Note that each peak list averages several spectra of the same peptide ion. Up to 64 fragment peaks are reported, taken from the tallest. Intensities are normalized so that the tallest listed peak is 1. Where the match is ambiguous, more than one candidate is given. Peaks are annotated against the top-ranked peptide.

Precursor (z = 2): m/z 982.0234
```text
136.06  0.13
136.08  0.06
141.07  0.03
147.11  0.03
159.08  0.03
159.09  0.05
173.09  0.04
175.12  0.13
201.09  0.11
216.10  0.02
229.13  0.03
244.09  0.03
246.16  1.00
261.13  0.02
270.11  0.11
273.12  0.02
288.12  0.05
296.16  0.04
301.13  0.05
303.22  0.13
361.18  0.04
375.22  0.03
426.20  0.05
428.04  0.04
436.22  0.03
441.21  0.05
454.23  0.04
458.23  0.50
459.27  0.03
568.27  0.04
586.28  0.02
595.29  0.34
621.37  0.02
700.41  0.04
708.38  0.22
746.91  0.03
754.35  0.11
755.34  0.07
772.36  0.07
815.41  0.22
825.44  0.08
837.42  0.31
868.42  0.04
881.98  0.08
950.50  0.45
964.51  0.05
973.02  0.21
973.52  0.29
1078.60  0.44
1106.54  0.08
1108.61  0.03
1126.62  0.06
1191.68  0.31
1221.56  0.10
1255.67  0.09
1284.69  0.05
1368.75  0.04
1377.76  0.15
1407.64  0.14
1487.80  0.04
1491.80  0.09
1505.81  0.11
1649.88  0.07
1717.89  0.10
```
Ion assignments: 175.12 -> y1; 246.16 -> y2; 361.18 -> y3; 458.23 -> y4; 595.29 -> y5; 708.38 -> y6; 837.42 -> y7; 950.50 -> y8; 1078.60 -> y9; 1191.68 -> y10; 1377.76 -> y11; 1491.80 -> y12; 1649.88 -> y14; 825.44 -> y14^2+; 881.98 -> y15^2+; 201.09 -> b2; 586.28 -> b6; 772.36 -> b7; 1126.62 -> b10; 1255.67 -> b11; 1368.75 -> b12; 1505.81 -> b13; 1717.89 -> b15; 229.13 -> y2-17; 441.21 -> y4-17; 296.16 -> b3-18; 454.23 -> b5-18; 568.27 -> b6-18; 754.35 -> b7-18; 755.34 -> b7-17; 868.42 -> b8-17; 1108.61 -> b10-18; 1487.80 -> b13-18; 173.09 -> a2; 973.02 -> parent-18^2+; 973.52 -> parent-17^2+; 141.07 -> GT-18 internal; 159.08 -> GT internal; 216.10 -> TN internal; 273.12 -> GTN internal; 301.13 -> NW internal; 159.09 -> immonium W
Potential peptides:
1. EALGTNWLKLEIHPDAR (high, 99%)
Mods: none; Formula: C88H139N25O26; Calculated mass: 1962.0323 Da; Backbone bonds with an ion: 14 of 16; Source protein: Thiazole synthase (thiG, P30139); Taxon: Escherichia coli; Residues the ladder does not order: E1-A2, G4-T5

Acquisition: Sample organism: Escherichia coli. Method used for fragmentation: HCD.